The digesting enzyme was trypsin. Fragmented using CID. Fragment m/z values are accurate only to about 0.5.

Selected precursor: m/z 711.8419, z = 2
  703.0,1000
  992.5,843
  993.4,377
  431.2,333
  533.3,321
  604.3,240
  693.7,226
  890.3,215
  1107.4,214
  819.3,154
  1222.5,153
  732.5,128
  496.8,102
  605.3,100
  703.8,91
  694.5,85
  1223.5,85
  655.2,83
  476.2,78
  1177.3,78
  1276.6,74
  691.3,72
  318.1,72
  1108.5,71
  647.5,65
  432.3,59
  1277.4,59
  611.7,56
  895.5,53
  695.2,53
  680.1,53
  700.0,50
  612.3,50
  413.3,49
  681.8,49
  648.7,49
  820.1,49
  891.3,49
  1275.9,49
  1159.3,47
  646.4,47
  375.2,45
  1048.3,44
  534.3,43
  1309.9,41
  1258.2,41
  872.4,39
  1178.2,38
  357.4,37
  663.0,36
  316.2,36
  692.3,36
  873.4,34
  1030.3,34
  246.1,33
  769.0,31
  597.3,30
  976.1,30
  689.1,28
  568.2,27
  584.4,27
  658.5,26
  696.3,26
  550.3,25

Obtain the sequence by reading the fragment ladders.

For the precursor at m/z 711.8419 in charge state 2+, the neutral mass is 1421.669 Da.

In the y series, reading runs from the C-terminus and begins at water plus a proton (19.018):
y2 246.1: +227.1 = possibly A + R, or K/Q + V, or L/I + N (order not shown)
y3 375.2: +129.1 = E
y4 476.2: +101.0 = T
y5 533.3: +57.1 = G
y6 604.3: +71.0 = A
y7 732.5: +128.2 = K/Q
y8 895.5: +163.0 = Y
y9 992.5: +97.0 = P
y10 1107.4: +114.9 = D
y11 1222.5: +115.1 = D
Remaining mass between the last y ion and MH+: 200.2 = possibly A + E, or C + P, or L/I + S, or T + V (order not shown)

b ladder from the N-terminus, baseline proton = 1.007:
b(n) 316.2: +315.2 = possibly E + W (order not shown)
b(n) 431.2: +115.0 = D
b(n) 691.3: +260.1 = possibly E + M, or F + L/I, or L/I + M(+15.99), or P + Y (order not shown)
b(n) 819.3: +128.0 = K/Q
b(n) 890.3: +71.0 = A
b(n) 1048.3: +158.0 = possibly A + S, or G + T (order not shown)
b(n) 1177.3: +129.0 = E
b(n) 1276.6: +99.3 = V
From the last b ion to the whole peptide (MH+ - H2O): 128.1 = K/Q

Sequence with mass gaps: [gap 200.2]DDPY(K/Q)AGTEV(K/Q).

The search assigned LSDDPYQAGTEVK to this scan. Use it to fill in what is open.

The gap of 200.2 is LS, calculated 200.116.
Peptide mass: 1421.667 Da (calculated).

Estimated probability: 99%
Annotated peaks: 246.1 -> y2 | 316.2 -> b3 | 375.2 -> y3 | 413.3 -> b4-H2O | 431.2 -> b4 | 432.3 -> b4 isotope | 476.2 -> y4 | 496.8 -> y9²⁺ | 533.3 -> y5 | 534.3 -> y5 isotope | 604.3 -> y6 | 605.3 -> y6 isotope | 611.7 -> y11²⁺ | 655.2 -> y12²⁺ | 691.3 -> b6 | 692.3 -> b6 isotope | 703.0 -> precursor-H2O²⁺ | 732.5 -> y7 | 819.3 -> b7 | 872.4 -> b8-H2O | 890.3 -> b8 | 891.3 -> b8 isotope | 895.5 -> y8 | 992.5 -> y9 | 993.4 -> y9 isotope | 1048.3 -> b10 | 1107.4 -> y10 | 1108.5 -> y10 isotope | 1177.3 -> b11 | 1178.2 -> b11 isotope | 1222.5 -> y11 | 1223.5 -> y11 isotope | 1276.6 -> b12 | 1277.4 -> b12 isotope